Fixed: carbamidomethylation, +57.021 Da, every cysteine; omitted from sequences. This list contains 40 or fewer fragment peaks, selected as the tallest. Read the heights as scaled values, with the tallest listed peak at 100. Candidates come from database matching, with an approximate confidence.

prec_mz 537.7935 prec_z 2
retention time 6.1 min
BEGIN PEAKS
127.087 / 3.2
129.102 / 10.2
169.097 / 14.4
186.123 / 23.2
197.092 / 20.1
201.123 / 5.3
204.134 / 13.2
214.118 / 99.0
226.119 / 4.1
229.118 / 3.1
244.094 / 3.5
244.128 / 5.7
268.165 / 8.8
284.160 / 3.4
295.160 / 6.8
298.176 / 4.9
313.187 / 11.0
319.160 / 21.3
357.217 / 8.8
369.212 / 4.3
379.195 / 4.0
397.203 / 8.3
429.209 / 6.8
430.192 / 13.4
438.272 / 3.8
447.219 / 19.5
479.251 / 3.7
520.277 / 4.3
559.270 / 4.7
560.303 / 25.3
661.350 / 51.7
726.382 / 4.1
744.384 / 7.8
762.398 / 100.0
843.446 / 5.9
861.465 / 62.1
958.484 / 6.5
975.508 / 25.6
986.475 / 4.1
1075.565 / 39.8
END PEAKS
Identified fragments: 204.134 -> y2 +GK, 319.160 -> y3 +D, 447.219 -> y4 +Q, 560.303 -> y5 +L, 661.350 -> y6 +T, 762.398 -> y7 +T, 861.465 -> y8 +V, 975.508 -> y9 +N, 214.118 -> b2 +VN, 313.187 -> b3 +V, 129.102 -> y1-H2O, 429.209 -> y4-H2O, 430.192 -> y4-NH3, 744.384 -> y7-H2O, 958.484 -> y9-NH3, 479.251 -> y9-H2O++, 197.092 -> b2-NH3, 397.203 -> b4-NH3, 186.123 -> a2, 201.123 -> internal-VT, 244.094 -> internal-QD
Sequence: VNVTTLQDGK
Match probability: 0.99
Modified residues: none
Monoisotopic mass: 1073.5717 Da
Bonds covered: 8 of 9
Observed mass: 1073.572 Da

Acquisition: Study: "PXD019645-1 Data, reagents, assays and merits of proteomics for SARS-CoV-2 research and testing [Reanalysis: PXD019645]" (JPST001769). Protein cleavage by trypsin. The spectra were recorded on Orbitrap Fusion Lumos.